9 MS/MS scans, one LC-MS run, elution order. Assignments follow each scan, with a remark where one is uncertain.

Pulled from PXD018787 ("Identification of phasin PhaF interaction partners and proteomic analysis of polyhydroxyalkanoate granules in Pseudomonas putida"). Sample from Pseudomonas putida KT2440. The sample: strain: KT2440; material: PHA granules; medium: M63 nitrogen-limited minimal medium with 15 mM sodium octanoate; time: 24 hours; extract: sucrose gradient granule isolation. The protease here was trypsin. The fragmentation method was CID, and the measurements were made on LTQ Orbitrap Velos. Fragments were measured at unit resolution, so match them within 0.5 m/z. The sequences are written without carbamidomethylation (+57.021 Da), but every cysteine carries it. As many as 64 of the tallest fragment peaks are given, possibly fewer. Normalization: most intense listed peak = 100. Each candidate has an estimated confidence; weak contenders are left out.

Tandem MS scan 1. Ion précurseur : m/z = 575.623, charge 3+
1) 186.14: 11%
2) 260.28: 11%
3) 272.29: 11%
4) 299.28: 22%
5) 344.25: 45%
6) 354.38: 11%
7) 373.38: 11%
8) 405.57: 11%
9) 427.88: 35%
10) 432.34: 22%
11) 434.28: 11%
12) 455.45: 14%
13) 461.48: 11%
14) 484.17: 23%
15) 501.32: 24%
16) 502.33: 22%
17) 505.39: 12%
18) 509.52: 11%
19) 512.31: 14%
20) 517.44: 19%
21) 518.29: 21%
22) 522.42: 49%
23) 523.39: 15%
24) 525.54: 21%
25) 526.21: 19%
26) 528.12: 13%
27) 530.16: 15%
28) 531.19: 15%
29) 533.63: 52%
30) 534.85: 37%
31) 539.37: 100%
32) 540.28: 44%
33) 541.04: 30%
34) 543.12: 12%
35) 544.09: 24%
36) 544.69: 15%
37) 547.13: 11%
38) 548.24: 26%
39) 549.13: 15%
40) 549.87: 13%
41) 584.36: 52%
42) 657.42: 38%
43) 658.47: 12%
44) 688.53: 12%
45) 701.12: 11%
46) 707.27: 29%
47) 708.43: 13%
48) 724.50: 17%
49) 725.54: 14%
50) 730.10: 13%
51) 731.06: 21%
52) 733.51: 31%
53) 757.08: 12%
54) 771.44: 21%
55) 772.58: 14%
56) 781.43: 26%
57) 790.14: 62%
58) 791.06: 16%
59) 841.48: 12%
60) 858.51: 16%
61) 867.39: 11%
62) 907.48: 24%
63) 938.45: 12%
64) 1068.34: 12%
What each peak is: b_2 at 186.14; y_2 at 260.28; b_6^2 at 354.38; y_3 at 373.38; b_7^2 at 434.28; y_4 at 501.32; b_10^2 at 584.36; y_6 at 657.42; y_6+i at 658.47; b_6 at 707.27; b_6+i at 708.43; b_13-H2O^2 at 724.50; b_13^2 at 733.51; y_7 at 771.44; y_7+i at 772.58; b_14^2 at 790.14; y_8 at 858.51; b_7 at 867.39; b_9 at 1068.34
Peptide call: KGYTQECSNVGQLLK
Chance of being right: 99%
Close rivals: none found
Modified residues: only the fixed ones
Elemental formula: C73H121N21O25S
Calculated mass: 1723.8563 Da
Cleavages seen: 10 of 14

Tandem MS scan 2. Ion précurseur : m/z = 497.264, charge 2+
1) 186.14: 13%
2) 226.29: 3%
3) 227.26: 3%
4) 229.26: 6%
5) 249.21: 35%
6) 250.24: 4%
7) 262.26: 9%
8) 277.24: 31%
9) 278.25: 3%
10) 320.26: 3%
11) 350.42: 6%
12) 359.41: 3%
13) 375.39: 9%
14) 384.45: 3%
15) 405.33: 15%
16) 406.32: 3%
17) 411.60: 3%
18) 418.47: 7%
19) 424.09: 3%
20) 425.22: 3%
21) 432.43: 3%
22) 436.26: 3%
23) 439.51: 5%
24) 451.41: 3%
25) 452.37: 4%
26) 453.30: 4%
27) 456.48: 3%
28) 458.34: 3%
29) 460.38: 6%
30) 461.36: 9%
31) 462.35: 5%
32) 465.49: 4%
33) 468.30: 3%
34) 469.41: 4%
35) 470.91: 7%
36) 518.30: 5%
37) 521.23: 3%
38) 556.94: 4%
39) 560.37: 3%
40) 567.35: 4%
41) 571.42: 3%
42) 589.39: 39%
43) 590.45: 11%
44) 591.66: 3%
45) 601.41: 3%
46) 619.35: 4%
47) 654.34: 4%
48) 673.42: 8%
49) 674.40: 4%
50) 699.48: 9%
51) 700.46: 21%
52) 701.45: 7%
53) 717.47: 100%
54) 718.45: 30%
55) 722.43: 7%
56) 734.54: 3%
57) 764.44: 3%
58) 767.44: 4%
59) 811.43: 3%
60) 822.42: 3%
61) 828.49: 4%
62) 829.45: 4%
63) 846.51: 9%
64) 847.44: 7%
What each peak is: a_2 at 249.21; y_2 at 262.26; b_2 at 277.24; y_3 at 375.39; b_3 at 405.33; b_3+i at 406.32; y_4-H2O at 458.34; b_4 at 518.30; y_5-H2O at 571.42; y_5 at 589.39; y_5+i at 590.45; b_5-H2O at 601.41; b_5 at 619.35; y_6-H2O at 699.48; y_6-NH3 at 700.46; y_6-NH3+i at 701.45; y_6 at 717.47; y_6+i at 718.45; y_7-H2O at 828.49; y_7 at 846.51
Peptide call: FEQLTLDK
Chance of being right: 99%
Close rivals: none found
Modified residues: none
Elemental formula: C45H72N10O15
Calculated mass: 992.5179 Da
Cleavages seen: 6 of 7

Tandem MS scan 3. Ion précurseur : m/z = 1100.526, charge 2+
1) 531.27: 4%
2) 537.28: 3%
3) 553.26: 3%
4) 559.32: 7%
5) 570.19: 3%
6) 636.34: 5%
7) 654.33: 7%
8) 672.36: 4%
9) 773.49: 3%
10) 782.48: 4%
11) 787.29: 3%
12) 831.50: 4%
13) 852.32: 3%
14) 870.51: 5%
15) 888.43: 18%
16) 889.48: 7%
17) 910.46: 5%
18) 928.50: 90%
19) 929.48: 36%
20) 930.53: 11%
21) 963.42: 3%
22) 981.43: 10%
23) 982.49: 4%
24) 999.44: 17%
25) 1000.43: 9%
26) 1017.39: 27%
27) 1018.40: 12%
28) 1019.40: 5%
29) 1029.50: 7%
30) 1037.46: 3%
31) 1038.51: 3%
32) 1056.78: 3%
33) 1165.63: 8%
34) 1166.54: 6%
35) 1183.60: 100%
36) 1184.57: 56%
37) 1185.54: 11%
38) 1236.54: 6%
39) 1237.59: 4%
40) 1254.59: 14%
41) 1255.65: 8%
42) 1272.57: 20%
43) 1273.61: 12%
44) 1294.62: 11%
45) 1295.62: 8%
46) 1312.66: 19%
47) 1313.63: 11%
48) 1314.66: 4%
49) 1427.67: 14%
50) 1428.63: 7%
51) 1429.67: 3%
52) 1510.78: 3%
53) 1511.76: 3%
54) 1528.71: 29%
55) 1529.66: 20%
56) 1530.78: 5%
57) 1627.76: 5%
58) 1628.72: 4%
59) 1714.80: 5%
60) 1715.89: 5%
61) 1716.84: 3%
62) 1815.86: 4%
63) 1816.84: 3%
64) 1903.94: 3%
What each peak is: y_5 at 531.27; b_7-H2O at 654.33; b_7 at 672.36; b_8 at 773.49; y_8 at 831.50; b_9-H2O at 870.51; b_9 at 888.43; b_9+i at 889.48; y_9-H2O at 910.46; y_9 at 928.50; y_9+i at 929.48; b_10-H2O at 999.44; b_10-H2O+i at 1000.43; b_10 at 1017.39; b_10+i at 1018.40; y_10 at 1029.50; y_12-H2O at 1165.63; y_12 at 1183.60; y_12+i at 1184.57; b_13-H2O at 1254.59; b_13-H2O+i at 1255.65; b_13 at 1272.57; b_13+i at 1273.61; y_13-H2O at 1294.62; y_13 at 1312.66; y_13+i at 1313.63; y_14 at 1427.67; y_14+i at 1428.63; y_15-H2O at 1510.78; y_15-NH3 at 1511.76; y_15 at 1528.71; y_15+i at 1529.66; y_16 at 1627.76; y_16+i at 1628.72; y_17 at 1714.80; y_17+i at 1715.89; y_18 at 1815.86; y_18+i at 1816.84
Peptide call: TPVSTSVTDEPGTPGNEGDLVK
Chance of being right: 99%
Close rivals: none found
Modified residues: none
Elemental formula: C92H150N24O38
Calculated mass: 2199.0543 Da
Cleavages seen: 11 of 21

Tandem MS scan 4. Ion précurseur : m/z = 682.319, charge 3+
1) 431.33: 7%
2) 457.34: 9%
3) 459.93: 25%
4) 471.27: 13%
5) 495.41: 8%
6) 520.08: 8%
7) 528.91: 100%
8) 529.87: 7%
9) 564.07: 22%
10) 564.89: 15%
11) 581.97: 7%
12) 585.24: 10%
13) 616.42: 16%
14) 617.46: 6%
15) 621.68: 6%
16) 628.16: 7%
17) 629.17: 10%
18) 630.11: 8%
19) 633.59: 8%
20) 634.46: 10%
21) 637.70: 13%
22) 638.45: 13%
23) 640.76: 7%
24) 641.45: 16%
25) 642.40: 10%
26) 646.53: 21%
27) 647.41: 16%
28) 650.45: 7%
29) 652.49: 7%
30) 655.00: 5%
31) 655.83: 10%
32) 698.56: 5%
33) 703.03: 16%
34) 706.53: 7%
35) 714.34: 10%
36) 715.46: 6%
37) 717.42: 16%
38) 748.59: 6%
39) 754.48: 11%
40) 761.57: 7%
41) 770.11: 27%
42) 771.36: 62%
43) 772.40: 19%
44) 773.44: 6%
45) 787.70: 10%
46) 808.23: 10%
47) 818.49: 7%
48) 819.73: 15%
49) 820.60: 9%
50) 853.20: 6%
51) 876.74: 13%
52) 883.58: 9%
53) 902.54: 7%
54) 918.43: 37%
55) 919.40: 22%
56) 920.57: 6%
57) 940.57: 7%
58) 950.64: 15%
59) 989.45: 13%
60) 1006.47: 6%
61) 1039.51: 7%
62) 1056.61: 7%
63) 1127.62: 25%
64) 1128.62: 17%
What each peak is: y_3 at 457.34; y_7^2 at 459.93; b_6 or y_8^2 at 495.41; b_12^2 at 528.91; y_4 at 585.24; b_14^2 at 637.70; y_5 at 714.34; y_5+i at 715.46; y_6 at 771.36; y_6+i at 772.40; b_18^2 at 876.74; y_7 at 918.43; y_7+i at 919.40; y_8 at 989.45; b_12-NH3 at 1039.51; b_12 at 1056.61; b_13 at 1127.62; b_13+i at 1128.62
Peptide call: IGVAGPM[+15.9949]TGANAAFGEQYM[+15.9949]K
Chance of being right: 90%
Close rivals: none found
Modified residues: oxidation on M7 and oxidation on M19
Elemental formula: C88H137N23O29S2
Calculated mass: 2043.9394 Da
Cleavages seen: 7 of 19

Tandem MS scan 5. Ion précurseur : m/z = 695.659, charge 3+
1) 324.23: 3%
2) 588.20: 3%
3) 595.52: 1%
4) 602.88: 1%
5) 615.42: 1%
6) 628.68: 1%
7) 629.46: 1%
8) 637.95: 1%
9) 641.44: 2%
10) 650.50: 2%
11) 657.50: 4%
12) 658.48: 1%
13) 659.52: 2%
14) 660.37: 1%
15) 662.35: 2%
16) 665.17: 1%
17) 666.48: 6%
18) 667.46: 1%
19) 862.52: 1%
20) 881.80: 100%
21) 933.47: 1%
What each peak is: b_2 at 324.23; y_16^3 at 588.20; y_16^2 at 881.80
Peptide call: YCPAGVYEVVTQEDGNKR
Chance of being right: 60%
Close rivals: none of these - 40%

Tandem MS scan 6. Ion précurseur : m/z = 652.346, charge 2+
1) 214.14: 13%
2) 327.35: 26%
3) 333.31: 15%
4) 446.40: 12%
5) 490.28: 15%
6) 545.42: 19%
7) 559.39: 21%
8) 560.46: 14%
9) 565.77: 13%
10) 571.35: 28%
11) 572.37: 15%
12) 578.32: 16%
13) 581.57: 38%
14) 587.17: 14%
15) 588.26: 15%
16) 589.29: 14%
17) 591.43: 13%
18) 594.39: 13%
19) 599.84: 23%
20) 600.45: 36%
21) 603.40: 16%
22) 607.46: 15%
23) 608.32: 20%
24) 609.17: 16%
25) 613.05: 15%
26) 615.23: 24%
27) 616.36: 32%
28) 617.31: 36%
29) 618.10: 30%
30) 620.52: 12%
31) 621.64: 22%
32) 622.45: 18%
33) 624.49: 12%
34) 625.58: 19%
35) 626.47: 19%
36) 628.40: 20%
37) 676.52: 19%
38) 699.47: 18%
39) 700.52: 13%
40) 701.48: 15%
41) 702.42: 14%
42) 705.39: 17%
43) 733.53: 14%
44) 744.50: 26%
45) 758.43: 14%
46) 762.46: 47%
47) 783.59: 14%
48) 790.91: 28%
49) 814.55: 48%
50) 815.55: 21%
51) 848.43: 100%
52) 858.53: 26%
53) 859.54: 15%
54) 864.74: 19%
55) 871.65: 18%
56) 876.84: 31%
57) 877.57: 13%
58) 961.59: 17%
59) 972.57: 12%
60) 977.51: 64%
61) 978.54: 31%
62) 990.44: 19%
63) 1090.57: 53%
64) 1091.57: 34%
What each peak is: b_2 at 214.14; b_3 at 327.35; b_4 at 490.28; y_5 at 571.35; b_5-NH3 at 588.26; y_6 at 628.40; y_7 at 699.47; a_7 at 705.39; y_8 at 814.55; y_8+i at 815.55; y_9 at 977.51; y_9+i at 978.54; y_10 at 1090.57; y_10+i at 1091.57
Peptide call: NVIYDAGPDVLK
Chance of being right: 99%
Close rivals: none found
Modified residues: none
Elemental formula: C59H94N14O19
Calculated mass: 1302.6820 Da
Cleavages seen: 6 of 11

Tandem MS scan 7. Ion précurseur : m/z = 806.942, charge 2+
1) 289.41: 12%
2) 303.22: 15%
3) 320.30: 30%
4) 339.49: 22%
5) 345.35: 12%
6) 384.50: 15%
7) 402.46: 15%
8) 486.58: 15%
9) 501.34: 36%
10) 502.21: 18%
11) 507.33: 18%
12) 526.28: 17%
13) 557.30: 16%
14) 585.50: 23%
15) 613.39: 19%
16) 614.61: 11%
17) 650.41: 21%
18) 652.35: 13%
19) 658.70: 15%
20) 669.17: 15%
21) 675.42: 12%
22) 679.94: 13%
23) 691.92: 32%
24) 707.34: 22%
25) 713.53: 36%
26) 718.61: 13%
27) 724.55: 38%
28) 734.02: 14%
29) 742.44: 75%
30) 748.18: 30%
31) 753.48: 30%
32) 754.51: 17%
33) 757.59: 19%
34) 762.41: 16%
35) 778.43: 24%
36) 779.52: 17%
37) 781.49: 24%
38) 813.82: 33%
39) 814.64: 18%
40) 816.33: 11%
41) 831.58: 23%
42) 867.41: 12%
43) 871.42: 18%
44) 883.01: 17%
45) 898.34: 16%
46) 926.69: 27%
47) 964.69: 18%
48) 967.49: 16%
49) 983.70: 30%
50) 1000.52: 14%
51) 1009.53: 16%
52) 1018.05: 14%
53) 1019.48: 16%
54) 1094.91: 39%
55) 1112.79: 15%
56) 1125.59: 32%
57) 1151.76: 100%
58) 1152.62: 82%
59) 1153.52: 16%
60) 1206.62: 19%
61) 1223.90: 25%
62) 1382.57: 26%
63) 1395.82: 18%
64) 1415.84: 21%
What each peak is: y_4 at 402.46; y_5 at 501.34; y_7-H2O at 724.55; y_7 at 742.44; b_10 at 871.42; y_9 at 926.69; y_10 at 983.70; b_12 at 1112.79; y_12 at 1151.76; y_12+i at 1152.62
Peptide call: AFGDAPAGLAQLVIGGR
Chance of being right: 99%
Close rivals: none found
Modified residues: none
Elemental formula: C72H117N21O21
Calculated mass: 1611.8733 Da
Cleavages seen: 6 of 16

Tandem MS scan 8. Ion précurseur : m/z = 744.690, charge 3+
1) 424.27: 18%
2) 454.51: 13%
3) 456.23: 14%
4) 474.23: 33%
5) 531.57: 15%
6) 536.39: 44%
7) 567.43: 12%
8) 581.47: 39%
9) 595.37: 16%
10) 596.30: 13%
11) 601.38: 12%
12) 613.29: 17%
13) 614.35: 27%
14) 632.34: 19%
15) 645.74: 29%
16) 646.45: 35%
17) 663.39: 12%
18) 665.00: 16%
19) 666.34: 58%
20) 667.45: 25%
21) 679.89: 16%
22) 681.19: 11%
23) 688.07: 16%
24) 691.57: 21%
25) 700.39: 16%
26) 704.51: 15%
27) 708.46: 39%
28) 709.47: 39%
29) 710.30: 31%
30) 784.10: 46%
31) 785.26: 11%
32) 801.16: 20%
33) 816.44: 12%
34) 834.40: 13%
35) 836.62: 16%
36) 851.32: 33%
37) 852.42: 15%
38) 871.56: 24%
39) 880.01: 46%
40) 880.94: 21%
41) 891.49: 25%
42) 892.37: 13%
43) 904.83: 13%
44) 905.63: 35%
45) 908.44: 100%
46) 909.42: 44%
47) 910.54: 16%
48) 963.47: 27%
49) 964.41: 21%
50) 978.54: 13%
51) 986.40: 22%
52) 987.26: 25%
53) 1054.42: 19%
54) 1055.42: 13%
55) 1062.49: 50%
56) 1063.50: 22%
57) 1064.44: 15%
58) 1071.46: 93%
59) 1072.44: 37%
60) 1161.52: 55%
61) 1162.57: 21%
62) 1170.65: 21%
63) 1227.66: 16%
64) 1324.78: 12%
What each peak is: y_3 at 424.27; b_5-H2O at 456.23; b_5 at 474.23; y_9^2 at 536.39; b_12^2 at 581.47; b_7-H2O at 614.35; b_7 at 632.34; y_5 at 666.34; y_5+i at 667.45; b_14^2 at 691.57; b_16^2 at 784.10; y_14^2 at 801.16; b_9 at 816.44; y_7-NH3 at 834.40; y_15^2 at 836.62; y_7 at 851.32; y_7+i at 852.42; y_16^2 at 880.01; b_18^2 at 904.83; y_8 at 908.44; y_8+i at 909.42; b_10 at 963.47; b_10+i at 964.41; b_19^2 at 986.40; y_18^2 at 987.26; y_9-NH3 at 1054.42; y_9-NH3+i at 1055.42; b_11 at 1062.49; b_11+i at 1063.50; y_9 at 1071.46; y_9+i at 1072.44; b_12 at 1161.52; b_12+i at 1162.57; y_10 at 1170.65; b_13 at 1324.78
Peptide call: SGDTLSAIAM[+15.9949]VVYGNANQYNK
Chance of being right: 99%
Close rivals: none found
Modified residues: oxidation on M10
Elemental formula: C95H150N26O34S
Calculated mass: 2231.0528 Da
Cleavages seen: 13 of 20

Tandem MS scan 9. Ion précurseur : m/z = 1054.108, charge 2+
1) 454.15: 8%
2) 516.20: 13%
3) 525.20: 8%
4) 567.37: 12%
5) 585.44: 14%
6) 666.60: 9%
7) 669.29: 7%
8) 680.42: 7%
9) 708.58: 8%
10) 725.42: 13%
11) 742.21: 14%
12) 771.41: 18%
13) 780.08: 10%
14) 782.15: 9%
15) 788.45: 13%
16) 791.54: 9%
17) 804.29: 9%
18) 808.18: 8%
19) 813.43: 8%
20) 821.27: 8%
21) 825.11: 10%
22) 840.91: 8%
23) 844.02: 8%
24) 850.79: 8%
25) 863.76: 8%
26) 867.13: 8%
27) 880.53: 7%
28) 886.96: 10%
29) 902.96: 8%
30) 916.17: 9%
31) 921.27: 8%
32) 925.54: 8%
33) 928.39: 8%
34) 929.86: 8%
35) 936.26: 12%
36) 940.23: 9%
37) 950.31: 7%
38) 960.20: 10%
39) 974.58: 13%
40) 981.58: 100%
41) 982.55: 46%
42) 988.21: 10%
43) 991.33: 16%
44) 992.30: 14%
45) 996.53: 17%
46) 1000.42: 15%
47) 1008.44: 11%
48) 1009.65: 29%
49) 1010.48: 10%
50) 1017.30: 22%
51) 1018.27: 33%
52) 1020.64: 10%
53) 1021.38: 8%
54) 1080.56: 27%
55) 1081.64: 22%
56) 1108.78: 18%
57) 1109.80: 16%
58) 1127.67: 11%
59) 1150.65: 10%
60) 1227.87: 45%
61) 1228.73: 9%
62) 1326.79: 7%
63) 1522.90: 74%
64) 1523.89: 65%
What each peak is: b_5-H2O at 454.15; b_6-H2O at 567.37; b_6 at 585.44; y_7 at 771.41; b_9 at 880.53; y_18^2 at 940.23; y_9 at 981.58; y_9+i at 982.55; y_19^2 at 996.53; b_10-H2O at 1009.65; b_10-H2O+i at 1010.48; y_10 at 1080.56; y_10+i at 1081.64; b_11-H2O at 1108.78; b_11-H2O+i at 1109.80; y_11 at 1227.87; y_11+i at 1228.73; y_12 at 1326.79; y_14 at 1522.90; y_14+i at 1523.89
Peptide call: DLAATLPVVFVPIPAEVVTR
Chance of being right: 90%
Close rivals: none found
Modified residues: none
Elemental formula: C99H163N23O27
Calculated mass: 2106.2089 Da
Cleavages seen: 8 of 19